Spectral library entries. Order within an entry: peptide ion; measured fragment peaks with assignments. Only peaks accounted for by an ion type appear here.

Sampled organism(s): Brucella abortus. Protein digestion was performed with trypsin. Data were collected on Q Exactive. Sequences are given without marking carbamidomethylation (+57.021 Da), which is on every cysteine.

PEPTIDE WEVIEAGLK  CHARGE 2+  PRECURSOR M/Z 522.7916
129.103 262 y1-H2O
147.113 346 y1
159.091 880 immonium W
260.197 113 y2
288.134 201 a2
316.130 377 b2
317.220 220 y3
371.194 58 internal IEAG
388.257 498 y4
499.289 112 y5-H2O
517.301 282 y5
630.383 460 y6
729.451 999 y7
840.489 213 y8-H2O
858.495 554 y8
ID confidence: very high

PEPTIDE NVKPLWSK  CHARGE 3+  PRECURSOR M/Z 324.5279
129.103 990 y1-H2O
147.113 343 y1
159.093 999 immonium W
183.150 305 internal PL-CO
186.124 157 a2
202.103 236 y3-NH3 2+
211.146 187 internal PL
216.135 172 y2-H2O
228.170 50 internal VK
234.145 791 y2
274.118 46 internal WS
300.170 30 internal LW
315.685 272 y5 2+
371.217 38 y6-NH3 2+
379.732 43 y6 2+
397.224 108 internal PLW
402.215 35 y3-H2O
403.200 47 y3-NH3
420.225 765 y3
422.237 94 b4-NH3
484.256 40 internal PLWS
533.310 184 y4
630.363 537 y5
ID confidence: very high

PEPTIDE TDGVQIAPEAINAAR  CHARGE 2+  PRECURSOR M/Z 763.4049
129.103 87 internal GV-CO
157.097 28 internal GV
175.120 56 y1
214.155 53 internal QI-CO
217.083 81 b2
242.151 54 internal QI
274.104 244 b3
355.161 35 b4-H2O
373.172 97 b4
421.230 30 y8 2+
431.238 30 y4
483.220 49 b5-H2O
484.206 15 b5-NH3
501.232 85 b5
568.313 42 y11-H2O 2+
596.302 37 b6-H2O
614.319 49 b6
615.361 90 y6
667.339 33 b7-H2O
685.352 27 b7
744.400 27 y7
824.434 21 y8-NH3
841.455 999 y8
895.474 24 y9-NH3
912.493 828 y9
965.471 13 b10-NH3
1025.577 399 y10
1135.621 35 y11-H2O
1136.614 81 y11-NH3
1153.634 292 y11
ID confidence: very high

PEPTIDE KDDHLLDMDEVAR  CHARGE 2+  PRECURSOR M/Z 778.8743
175.120 116 y1
226.119 34 b2-H2O
251.150 80 internal HL
253.094 145 internal DH
345.225 81 y3
359.157 143 b3
366.178 92 internal DHL
368.121 79 internal DDH
468.222 28 a4
474.268 254 y4
478.207 41 b4-H2O
481.207 39 internal DDHL
496.215 224 b4
581.304 145 a5
589.295 41 y5
591.292 24 b5-H2O
599.800 170 y10 2+
609.301 283 b5
657.310 127 y11 2+
694.386 32 a6
714.827 85 y12 2+
720.333 395 y6
722.381 142 b6
769.868 219 prec-H2O 2+
835.362 535 y7
837.413 136 b7
948.448 999 y8
1061.531 607 y9
1083.482 88 b9
1198.589 277 y10
1212.516 30 b10
1313.614 77 y11
1428.634 72 y12
ID confidence: very high